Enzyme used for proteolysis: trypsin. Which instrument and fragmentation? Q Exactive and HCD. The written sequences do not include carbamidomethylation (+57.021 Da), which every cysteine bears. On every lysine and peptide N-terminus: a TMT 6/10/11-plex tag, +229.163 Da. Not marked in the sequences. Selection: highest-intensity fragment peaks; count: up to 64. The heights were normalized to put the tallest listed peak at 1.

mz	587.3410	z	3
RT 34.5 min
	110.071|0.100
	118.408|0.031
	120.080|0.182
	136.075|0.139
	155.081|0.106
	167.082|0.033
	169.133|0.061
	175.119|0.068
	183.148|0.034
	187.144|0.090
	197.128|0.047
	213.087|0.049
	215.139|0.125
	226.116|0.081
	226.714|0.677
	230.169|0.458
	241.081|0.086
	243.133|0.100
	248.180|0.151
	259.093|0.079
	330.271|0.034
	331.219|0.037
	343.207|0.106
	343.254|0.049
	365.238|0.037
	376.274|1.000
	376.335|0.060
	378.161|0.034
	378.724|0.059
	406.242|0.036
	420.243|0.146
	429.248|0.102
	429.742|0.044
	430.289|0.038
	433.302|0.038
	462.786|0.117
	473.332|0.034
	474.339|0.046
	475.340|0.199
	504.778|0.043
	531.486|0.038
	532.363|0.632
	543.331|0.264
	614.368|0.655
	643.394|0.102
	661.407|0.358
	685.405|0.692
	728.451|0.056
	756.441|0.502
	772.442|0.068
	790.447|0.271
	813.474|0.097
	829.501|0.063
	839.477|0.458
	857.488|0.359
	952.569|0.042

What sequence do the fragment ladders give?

The precursor at m/z 587.3410, charge 3+, has a neutral mass of 1759.001 Da.

y series, read from the C-terminus, beginning at water plus a proton (19.018):
y1 376.274: +357.256 = K(+229.16)
y2 475.340: +99.066 = V
y3 532.363: +57.023 = G
y4 661.407: +129.044 = E
y5 790.447: +129.040 = E
The gap from the last y ion to the whole peptide (MH+) is 969.56, which corresponds to an unread stretch

Reading from the N-terminal end, the b series starts at a proton (1.007):
b1 343.254: +342.247 = L/I with the terminal +229.16
b3 543.331: +200.077 = maybe A + E; order not shown
b4 614.368: +71.037 = A
b5 685.405: +71.037 = A
b6 756.441: +71.036 = A
b7 857.488: +101.047 = T

b 857.488 plus y 790.447 differs from the neutral mass plus two protons by 113.08 = L/I

Putting the steps together: L[200.077]AAATLEEGVK. This is not a full sequence. L is written for L/I.

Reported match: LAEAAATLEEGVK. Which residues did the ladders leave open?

200.077: AE, 200.080 by calculation
Calculated mass 1759.013 Da; observed 1759.001 Da.

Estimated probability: 0.99
Identified fragments: y_1 = 376.274, y_2 = 475.340, y_3 = 532.363, y_4 = 661.407, y_5 = 790.447, b_1 = 343.254, b_3 = 543.331, b_4 = 614.368, b_5 = 685.405, b_6 = 756.441, b_7 = 857.488, y_4-H2O = 643.394, y_5-H2O = 772.442, b_7-H2O = 839.477, b_8-H2O = 952.569, a_6 = 728.451, a_7 = 829.501, internal-TL-CO = 187.144, internal-TL-H2O = 197.128, internal-TL = 215.139, internal-EE-H2O = 241.081, internal-LE = 243.133, internal-EE = 259.093, intact tag = 230.169